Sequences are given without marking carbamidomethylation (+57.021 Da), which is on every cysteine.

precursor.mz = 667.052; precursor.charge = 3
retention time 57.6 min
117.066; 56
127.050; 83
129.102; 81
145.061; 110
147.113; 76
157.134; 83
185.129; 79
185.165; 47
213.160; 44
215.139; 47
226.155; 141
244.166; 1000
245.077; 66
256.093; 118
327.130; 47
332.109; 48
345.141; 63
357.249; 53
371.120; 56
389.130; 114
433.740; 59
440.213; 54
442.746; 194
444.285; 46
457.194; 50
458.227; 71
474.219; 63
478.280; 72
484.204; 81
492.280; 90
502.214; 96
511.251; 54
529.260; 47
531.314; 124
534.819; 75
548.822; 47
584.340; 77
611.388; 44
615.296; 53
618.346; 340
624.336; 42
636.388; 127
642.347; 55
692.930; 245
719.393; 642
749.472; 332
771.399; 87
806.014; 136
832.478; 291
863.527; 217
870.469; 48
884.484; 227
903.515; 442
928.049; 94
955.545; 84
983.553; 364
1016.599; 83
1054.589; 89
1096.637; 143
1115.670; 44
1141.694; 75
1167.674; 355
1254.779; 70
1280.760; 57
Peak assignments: 147.113 y1; 244.166 y2; 357.249 y3; 444.285 y4; 531.314 y5; 618.346 y6; 719.393 y7; 832.478 y8; 903.515 y9; 1016.599 y10; 1115.670 y11; 636.388 y12(2+); 692.930 y13(2+); 749.472 y14(2+); 806.014 y15(2+); 863.527 y16(2+); 928.049 y17(2+); 145.061 b2; 389.130 b4; 502.214 b5; 615.296 b6; 884.484 b8; 442.746 b8(2+); 983.553 b9; 492.280 b9(2+); 1096.637 b10; 548.822 b10(2+); 1167.674 b11; 584.340 b11(2+); 1280.760 b12; 129.102 y1-18; 226.155 y2-18; 127.050 b2-18; 256.093 b3-18; 371.120 b4-18; 484.204 b5-18; 433.740 b8-18(2+); 117.066 a2; 474.219 a5; 157.134 internal LA-28; 185.129 internal LA; 185.165 internal VL-28; 213.160 internal VL; 215.139 internal IT; 245.077 internal ED; 332.109 internal SED
Peptide: GSEDLLLRVLAITSSSIPK
ID confidence: 99%
Modifications: none
Organism: Homo sapiens
Order taken from the database: G1-S2

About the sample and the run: The sample comes from Homo sapiens. The digest was prepared with trypsin. Fragmentation type: HCD.